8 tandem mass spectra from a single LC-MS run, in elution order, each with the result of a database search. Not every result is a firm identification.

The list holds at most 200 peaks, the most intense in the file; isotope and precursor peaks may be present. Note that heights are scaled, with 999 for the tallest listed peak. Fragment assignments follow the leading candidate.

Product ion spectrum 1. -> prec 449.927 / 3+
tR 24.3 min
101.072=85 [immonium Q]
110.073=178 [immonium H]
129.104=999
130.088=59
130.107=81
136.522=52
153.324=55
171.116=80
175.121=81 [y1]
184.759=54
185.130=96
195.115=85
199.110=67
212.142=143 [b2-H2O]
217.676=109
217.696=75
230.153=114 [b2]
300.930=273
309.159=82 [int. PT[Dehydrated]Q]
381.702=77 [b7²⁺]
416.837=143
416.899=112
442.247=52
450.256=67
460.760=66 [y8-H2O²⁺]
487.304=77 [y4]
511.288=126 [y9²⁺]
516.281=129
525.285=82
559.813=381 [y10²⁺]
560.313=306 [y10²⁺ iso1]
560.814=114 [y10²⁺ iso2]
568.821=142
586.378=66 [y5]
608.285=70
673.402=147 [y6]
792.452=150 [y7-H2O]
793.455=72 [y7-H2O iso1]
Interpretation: TKPT[Dehydrated]QHSVAQLR [very weak, 35%]; alternatively TKPTQHS[Dehydrated]VAQLR [very weak, 30%]
Too few site-determining ions to place the modification firmly.

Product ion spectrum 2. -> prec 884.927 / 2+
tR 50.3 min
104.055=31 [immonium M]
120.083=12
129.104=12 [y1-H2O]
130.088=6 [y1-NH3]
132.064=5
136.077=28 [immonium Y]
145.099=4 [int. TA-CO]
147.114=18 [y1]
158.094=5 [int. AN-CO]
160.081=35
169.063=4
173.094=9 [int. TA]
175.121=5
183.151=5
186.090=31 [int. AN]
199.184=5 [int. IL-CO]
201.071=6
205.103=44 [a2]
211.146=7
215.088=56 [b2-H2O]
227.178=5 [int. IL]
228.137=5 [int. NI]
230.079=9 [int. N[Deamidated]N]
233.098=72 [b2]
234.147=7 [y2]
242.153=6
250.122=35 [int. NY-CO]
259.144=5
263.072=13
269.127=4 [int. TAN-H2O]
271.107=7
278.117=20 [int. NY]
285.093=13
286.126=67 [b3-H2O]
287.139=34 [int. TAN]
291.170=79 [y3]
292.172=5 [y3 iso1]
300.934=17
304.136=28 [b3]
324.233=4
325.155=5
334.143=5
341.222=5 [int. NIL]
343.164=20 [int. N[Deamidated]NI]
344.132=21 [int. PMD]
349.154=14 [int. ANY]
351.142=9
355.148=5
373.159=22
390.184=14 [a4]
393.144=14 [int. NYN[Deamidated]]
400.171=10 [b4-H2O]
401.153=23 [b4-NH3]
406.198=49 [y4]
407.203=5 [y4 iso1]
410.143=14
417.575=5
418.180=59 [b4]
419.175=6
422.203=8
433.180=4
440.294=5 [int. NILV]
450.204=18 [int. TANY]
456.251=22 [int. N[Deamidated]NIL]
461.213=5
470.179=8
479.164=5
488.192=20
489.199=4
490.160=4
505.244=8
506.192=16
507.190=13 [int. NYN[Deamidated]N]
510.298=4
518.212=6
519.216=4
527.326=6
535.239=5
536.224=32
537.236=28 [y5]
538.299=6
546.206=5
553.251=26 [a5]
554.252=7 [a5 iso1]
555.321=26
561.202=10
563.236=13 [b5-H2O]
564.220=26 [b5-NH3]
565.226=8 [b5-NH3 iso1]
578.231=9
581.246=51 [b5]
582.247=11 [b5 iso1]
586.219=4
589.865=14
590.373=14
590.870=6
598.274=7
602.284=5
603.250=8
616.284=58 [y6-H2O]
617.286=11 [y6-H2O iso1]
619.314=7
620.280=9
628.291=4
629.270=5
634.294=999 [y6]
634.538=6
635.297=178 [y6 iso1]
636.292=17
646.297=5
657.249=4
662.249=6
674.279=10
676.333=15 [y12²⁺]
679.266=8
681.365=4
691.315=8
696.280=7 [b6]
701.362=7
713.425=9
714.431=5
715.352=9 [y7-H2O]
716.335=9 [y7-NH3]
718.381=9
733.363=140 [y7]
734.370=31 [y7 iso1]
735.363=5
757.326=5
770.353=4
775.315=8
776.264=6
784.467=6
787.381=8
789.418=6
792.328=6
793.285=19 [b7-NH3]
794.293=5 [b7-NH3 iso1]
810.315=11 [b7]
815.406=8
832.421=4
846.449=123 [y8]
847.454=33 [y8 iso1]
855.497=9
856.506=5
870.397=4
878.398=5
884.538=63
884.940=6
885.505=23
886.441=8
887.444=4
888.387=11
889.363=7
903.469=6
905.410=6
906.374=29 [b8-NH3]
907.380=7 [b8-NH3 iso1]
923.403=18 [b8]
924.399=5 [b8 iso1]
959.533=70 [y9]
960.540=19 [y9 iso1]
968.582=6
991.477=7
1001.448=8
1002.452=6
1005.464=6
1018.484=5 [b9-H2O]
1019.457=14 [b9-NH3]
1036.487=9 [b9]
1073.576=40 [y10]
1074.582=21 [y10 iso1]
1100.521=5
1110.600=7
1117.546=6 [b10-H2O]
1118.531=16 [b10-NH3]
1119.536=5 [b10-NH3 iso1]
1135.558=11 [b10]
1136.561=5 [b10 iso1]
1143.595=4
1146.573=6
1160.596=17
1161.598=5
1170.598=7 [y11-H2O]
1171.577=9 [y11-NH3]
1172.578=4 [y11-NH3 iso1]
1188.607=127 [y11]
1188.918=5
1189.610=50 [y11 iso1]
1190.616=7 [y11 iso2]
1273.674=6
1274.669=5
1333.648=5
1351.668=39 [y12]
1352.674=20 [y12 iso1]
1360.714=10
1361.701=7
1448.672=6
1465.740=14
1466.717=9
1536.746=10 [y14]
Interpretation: MTANYN[Deamidated]NILVPMDGSK [strong, 95%]
Bonds covered: 14 of 15
Source protein: Universal stress protein (KII88_08655, A0AB35G1F1)
Protein positions: 1-16

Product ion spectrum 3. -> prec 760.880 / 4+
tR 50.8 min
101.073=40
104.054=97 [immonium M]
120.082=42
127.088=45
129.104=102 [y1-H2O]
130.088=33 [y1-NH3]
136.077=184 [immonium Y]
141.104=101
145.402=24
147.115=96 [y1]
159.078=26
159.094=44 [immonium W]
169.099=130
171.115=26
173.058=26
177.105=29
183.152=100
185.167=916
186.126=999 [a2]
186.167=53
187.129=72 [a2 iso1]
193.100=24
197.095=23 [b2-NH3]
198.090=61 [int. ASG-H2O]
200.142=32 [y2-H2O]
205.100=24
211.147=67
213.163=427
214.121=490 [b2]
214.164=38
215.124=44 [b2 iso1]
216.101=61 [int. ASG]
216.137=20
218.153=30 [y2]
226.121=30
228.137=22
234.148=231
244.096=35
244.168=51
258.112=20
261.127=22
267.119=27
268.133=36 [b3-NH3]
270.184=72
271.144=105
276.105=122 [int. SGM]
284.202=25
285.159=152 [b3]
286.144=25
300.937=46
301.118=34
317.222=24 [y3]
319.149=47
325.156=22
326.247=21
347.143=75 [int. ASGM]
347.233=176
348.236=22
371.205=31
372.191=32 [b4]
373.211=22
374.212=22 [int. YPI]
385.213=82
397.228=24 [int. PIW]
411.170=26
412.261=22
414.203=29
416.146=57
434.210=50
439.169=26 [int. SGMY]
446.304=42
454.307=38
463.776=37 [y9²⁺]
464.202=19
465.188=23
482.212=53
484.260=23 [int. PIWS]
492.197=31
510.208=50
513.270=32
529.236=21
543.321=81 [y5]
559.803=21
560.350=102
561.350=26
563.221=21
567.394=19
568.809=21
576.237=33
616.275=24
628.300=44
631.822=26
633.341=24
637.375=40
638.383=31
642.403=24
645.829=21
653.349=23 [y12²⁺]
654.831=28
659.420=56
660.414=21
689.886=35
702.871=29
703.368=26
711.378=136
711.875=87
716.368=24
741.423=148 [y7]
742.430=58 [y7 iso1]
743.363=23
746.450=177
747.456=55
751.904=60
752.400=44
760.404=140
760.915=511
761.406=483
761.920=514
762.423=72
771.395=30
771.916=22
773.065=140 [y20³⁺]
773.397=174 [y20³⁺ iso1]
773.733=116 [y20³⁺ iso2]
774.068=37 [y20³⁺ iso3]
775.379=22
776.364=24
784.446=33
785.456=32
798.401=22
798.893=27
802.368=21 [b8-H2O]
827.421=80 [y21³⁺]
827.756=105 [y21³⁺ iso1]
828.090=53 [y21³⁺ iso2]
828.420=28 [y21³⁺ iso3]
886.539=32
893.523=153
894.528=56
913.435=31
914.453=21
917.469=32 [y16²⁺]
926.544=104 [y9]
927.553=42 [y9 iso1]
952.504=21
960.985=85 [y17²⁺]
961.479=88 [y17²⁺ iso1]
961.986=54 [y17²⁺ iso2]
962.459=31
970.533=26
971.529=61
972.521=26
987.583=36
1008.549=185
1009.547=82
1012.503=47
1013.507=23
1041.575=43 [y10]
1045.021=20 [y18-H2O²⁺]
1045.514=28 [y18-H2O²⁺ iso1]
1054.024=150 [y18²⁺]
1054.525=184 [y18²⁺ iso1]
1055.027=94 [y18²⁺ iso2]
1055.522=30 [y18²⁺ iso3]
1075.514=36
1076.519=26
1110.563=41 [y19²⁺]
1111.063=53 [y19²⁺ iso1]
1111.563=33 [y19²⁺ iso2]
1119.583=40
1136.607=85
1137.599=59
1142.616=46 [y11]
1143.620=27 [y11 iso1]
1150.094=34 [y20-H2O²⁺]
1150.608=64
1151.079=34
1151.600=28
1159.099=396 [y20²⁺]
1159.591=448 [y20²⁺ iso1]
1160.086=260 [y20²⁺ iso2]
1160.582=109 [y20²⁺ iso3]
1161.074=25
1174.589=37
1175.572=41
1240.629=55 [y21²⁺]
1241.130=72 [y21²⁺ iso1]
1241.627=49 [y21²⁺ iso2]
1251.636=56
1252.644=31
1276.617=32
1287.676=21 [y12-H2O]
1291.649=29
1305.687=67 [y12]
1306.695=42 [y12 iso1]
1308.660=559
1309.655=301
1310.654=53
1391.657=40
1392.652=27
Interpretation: NVASGMYPIWSYEHVYTN[Deamidated]GKPTPEVAK as its M+1 isotope [strong, 90%]
Bonds covered: 18 of 26
Source protein: Phosphate-binding protein (KIJ12_09015, A0A9Q3T099)
Protein positions: 228-254

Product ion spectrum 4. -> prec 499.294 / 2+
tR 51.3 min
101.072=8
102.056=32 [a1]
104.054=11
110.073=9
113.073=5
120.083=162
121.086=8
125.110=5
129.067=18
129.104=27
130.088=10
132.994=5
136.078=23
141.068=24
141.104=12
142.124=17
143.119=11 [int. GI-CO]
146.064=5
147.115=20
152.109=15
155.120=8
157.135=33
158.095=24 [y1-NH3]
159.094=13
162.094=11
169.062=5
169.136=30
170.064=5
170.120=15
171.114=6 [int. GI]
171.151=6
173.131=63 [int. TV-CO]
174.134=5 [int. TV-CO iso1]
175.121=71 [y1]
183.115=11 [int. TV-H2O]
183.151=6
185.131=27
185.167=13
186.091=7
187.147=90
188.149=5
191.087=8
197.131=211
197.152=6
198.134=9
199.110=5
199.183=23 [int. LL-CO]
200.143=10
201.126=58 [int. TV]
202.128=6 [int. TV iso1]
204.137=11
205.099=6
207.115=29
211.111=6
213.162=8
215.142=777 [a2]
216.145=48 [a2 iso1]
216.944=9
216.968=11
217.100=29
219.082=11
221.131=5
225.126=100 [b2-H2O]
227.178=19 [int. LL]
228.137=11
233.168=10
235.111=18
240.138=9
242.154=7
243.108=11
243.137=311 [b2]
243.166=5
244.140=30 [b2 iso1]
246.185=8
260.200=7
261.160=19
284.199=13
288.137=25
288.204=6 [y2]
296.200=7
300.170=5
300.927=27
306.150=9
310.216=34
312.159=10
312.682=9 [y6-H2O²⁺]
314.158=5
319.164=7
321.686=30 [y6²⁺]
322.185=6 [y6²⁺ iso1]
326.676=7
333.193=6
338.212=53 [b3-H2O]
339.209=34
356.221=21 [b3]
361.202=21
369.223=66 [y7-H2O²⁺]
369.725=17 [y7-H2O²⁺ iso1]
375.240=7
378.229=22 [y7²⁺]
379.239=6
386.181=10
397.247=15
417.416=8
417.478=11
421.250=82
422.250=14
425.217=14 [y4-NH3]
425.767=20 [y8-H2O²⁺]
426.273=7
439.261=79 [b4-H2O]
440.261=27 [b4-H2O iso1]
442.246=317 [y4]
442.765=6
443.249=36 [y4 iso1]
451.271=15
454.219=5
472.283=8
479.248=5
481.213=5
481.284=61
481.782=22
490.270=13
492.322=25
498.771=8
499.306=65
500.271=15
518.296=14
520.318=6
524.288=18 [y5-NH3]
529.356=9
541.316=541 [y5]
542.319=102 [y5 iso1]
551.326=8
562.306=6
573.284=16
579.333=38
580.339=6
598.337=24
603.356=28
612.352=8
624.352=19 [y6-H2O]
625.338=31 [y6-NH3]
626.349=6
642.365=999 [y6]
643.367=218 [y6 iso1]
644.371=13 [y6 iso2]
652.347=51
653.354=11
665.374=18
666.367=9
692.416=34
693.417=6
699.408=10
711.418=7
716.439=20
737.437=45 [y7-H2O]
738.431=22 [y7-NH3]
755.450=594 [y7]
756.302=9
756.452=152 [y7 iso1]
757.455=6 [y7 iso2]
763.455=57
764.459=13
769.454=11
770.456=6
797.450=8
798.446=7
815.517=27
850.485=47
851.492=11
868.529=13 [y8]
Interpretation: ELLTVN[Ammonia-loss]GIR [moderate, 70%]

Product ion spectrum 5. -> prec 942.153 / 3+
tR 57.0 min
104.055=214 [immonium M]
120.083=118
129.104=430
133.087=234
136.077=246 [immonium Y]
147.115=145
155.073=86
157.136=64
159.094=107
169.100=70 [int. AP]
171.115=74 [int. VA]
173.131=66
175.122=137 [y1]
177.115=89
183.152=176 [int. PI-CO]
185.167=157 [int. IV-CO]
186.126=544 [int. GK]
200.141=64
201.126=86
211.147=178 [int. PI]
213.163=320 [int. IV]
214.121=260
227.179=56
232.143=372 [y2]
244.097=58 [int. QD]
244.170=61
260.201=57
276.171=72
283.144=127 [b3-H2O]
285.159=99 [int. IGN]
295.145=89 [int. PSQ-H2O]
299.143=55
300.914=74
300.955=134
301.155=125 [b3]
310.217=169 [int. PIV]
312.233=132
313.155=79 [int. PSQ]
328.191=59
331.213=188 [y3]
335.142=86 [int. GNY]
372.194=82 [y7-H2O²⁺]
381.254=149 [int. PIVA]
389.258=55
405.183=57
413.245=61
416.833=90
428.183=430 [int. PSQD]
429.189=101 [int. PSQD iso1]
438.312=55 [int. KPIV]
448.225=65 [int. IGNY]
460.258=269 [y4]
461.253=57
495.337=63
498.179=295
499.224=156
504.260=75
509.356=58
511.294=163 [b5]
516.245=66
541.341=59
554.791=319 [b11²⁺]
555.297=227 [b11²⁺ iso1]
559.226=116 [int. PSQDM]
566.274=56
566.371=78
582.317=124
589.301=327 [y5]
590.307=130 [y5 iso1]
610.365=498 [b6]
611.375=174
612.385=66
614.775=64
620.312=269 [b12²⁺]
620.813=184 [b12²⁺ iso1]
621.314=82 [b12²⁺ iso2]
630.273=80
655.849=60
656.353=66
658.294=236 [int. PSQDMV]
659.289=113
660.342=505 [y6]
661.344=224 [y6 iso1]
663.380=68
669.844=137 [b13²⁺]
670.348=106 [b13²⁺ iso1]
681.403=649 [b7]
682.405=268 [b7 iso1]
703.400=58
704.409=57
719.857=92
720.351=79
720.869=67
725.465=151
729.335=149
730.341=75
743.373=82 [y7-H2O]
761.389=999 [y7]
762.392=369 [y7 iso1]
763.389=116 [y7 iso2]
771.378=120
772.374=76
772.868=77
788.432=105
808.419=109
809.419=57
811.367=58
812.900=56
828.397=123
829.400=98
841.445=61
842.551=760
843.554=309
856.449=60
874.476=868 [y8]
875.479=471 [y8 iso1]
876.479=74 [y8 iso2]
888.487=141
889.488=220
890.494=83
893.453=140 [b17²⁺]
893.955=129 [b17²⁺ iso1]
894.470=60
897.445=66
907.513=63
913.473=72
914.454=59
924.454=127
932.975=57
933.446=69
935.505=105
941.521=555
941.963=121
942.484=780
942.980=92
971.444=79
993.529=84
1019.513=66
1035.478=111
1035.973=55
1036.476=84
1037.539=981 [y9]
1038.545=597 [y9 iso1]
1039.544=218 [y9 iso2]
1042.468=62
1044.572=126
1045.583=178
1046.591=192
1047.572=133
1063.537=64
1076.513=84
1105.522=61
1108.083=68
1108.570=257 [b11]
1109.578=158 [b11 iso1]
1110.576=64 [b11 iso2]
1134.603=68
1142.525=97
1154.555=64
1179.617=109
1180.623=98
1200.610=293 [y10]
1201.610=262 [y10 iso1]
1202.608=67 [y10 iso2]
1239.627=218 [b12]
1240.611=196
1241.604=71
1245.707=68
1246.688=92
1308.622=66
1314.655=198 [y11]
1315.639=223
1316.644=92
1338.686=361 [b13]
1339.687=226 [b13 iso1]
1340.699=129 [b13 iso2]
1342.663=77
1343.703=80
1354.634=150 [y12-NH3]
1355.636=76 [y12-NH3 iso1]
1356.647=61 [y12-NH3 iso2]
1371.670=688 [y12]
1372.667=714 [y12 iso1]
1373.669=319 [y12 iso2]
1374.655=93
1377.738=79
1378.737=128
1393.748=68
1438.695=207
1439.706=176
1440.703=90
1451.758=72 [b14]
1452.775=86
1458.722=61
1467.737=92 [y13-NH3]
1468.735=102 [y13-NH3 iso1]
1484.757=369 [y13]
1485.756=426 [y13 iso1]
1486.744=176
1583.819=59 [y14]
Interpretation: DGKPIVAPSQDMVIGNYYLTAEEVGR as its M+2 isotope [very strong, 99%]
Bonds covered: 19 of 25

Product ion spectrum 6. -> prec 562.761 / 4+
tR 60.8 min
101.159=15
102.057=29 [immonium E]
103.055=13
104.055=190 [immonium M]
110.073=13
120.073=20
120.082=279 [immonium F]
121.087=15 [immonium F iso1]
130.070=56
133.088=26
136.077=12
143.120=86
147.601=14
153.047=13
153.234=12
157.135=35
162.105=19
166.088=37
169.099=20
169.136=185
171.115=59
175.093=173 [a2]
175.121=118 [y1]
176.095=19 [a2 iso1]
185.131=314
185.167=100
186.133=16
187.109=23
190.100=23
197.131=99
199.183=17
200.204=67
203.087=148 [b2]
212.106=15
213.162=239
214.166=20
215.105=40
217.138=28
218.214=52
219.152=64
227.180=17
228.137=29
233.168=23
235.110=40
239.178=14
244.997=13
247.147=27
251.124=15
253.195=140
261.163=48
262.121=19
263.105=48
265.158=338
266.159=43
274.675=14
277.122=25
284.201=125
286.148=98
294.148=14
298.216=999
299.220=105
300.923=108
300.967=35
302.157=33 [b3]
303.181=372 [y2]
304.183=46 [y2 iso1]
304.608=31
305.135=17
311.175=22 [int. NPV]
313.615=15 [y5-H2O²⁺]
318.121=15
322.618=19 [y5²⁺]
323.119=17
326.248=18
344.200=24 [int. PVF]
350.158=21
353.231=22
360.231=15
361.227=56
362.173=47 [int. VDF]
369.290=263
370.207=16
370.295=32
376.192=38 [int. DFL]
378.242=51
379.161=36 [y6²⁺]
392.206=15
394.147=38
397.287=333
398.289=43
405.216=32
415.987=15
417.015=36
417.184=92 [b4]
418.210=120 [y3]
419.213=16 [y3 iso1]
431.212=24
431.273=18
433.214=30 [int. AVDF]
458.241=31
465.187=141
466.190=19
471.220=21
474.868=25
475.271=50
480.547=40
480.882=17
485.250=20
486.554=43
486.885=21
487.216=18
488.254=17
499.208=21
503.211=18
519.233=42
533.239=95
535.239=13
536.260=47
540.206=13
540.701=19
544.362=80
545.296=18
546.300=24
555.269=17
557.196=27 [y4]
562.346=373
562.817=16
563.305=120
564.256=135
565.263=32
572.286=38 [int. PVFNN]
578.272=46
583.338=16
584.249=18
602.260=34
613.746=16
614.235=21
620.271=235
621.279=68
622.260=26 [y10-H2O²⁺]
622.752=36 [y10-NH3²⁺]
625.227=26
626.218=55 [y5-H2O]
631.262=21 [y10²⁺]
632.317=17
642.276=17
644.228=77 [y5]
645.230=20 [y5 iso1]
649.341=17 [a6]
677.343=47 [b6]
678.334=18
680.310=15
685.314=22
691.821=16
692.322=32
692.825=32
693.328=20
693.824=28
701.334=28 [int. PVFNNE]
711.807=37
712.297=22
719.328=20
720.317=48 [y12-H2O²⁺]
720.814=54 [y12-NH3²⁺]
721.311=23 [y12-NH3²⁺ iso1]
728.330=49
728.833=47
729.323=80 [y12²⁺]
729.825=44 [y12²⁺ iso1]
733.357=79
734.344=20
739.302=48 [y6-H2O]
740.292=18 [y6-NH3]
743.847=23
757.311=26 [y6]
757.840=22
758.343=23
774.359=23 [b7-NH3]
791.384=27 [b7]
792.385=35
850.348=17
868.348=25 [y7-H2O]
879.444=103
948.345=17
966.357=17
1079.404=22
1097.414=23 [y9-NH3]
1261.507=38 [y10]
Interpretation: MAVDFLNPVFNNELSDDQR and an aluminium ion in place of three protons (+23.958 Da), position not fixed by the fragments [strong, 90%]
Source protein: Glucose-6-phosphate isomerase (pgi, A0A9Q3XVR7)
Protein positions: 90-108

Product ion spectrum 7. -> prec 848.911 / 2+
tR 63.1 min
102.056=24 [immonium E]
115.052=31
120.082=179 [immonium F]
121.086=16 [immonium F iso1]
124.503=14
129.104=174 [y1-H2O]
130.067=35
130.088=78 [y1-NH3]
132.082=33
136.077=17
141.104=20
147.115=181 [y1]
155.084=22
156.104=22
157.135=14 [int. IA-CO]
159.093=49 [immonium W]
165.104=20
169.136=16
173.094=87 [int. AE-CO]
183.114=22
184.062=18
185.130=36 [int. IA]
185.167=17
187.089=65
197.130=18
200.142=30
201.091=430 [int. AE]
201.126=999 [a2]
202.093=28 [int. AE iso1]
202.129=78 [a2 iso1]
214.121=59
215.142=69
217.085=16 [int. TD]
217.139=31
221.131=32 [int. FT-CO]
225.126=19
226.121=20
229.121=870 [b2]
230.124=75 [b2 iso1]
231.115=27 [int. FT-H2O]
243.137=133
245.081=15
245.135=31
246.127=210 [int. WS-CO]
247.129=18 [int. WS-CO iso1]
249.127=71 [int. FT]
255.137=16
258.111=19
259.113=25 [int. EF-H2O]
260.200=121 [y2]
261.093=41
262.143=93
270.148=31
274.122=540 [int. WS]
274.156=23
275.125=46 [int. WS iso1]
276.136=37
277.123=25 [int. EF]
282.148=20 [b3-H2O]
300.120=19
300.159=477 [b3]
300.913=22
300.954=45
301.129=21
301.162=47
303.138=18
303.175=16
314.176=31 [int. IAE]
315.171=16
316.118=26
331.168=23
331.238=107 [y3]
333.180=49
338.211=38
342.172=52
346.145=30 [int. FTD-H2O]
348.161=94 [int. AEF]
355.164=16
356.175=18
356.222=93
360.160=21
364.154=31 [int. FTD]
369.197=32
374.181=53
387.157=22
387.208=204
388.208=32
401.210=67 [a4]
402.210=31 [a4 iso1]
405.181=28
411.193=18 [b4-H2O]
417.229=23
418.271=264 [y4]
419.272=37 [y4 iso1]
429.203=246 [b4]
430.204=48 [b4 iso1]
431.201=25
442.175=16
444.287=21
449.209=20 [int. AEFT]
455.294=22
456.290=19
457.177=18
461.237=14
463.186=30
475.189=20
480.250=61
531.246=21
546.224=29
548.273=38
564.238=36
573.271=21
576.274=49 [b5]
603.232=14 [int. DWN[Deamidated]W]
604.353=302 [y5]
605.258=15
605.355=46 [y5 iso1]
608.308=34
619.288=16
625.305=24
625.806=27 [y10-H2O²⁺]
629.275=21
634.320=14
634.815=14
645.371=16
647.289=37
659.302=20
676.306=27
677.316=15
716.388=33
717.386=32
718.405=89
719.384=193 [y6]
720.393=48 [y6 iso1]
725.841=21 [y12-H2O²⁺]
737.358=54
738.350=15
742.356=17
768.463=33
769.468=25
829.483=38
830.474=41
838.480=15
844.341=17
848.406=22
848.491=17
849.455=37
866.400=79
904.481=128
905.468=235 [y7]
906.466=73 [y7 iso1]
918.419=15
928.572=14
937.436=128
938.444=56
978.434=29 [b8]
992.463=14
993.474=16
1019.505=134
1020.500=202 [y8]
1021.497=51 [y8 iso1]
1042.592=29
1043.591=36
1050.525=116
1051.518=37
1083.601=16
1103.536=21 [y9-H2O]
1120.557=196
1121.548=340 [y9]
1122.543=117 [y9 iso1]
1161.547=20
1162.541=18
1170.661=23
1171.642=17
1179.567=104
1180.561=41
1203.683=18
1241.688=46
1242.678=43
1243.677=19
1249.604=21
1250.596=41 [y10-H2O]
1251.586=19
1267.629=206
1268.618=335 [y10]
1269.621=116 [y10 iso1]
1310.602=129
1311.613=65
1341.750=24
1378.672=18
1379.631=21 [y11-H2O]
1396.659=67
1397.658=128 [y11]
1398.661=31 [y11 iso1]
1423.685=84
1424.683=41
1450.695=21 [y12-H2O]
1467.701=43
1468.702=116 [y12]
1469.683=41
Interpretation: DIAEFTDWN[Deamidated]WSALK [moderate, 75%]; alternatively DIAEFTDWNWSALK as its M+1 isotope [very weak, 25%]
The extra dalton could be deamidation or an isotope peak.

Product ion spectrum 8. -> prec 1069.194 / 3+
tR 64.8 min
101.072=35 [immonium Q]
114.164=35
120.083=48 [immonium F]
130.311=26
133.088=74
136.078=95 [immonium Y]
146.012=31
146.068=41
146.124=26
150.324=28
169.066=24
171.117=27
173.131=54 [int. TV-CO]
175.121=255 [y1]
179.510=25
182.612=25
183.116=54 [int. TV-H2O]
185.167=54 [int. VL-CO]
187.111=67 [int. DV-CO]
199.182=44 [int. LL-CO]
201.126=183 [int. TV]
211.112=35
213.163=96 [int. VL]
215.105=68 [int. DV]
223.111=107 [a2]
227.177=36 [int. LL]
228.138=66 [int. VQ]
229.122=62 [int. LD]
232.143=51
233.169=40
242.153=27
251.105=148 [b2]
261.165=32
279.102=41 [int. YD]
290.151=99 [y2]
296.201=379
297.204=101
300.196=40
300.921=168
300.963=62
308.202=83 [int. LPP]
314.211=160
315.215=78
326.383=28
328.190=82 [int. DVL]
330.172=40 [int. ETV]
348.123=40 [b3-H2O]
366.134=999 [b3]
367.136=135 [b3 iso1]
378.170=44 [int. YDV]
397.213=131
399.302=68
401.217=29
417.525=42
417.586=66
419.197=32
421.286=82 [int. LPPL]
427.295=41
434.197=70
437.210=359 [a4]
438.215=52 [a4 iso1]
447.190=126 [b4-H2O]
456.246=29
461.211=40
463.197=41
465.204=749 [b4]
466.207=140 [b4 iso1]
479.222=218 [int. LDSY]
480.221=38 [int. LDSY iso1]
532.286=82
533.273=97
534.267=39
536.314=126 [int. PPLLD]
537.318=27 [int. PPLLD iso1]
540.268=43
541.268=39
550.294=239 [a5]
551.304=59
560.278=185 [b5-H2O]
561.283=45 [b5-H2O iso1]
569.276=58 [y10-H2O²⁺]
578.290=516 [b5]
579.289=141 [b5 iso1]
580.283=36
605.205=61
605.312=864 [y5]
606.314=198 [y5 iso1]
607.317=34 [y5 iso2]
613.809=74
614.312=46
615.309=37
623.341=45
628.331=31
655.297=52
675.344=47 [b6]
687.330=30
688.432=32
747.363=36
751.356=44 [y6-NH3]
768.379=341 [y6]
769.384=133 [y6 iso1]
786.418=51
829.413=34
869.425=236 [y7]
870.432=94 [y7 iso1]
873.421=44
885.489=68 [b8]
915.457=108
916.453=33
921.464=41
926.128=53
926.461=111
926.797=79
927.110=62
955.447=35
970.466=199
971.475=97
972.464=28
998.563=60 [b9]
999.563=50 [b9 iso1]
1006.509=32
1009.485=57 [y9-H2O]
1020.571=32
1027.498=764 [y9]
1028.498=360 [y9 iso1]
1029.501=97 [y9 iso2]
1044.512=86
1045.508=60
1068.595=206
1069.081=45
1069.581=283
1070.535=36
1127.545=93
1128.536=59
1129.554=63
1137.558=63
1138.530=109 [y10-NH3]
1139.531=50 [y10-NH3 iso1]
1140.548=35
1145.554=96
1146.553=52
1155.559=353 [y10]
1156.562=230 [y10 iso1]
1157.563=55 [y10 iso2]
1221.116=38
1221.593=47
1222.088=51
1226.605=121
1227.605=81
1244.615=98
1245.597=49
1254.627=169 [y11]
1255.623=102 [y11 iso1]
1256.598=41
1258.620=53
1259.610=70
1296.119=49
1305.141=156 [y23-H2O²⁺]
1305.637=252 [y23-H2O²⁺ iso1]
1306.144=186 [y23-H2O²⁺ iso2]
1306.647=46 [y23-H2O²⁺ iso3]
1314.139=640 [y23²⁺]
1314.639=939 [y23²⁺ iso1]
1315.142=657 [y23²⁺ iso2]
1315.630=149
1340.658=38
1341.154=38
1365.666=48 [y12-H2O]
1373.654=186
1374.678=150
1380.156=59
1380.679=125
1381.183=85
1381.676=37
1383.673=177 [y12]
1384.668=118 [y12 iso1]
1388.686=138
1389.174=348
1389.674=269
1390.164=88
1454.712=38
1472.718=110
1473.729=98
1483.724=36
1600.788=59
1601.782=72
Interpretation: SYDVLPPLLDSYEETVEVQGTTYPAFDR as its M+1 isotope [very strong, 99%]
Bonds covered: 16 of 27

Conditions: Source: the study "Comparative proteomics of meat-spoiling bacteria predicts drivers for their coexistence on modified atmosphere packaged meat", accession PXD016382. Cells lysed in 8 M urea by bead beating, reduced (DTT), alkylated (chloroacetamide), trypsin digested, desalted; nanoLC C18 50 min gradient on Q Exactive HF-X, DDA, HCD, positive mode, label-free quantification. Experimental condition: material: bacterial cells; medium: meat simulation medium; time: exponential growth phase. Digest: trypsin. Mass spectrometer: Q Exactive HF-X. Fragmentation method: HCD.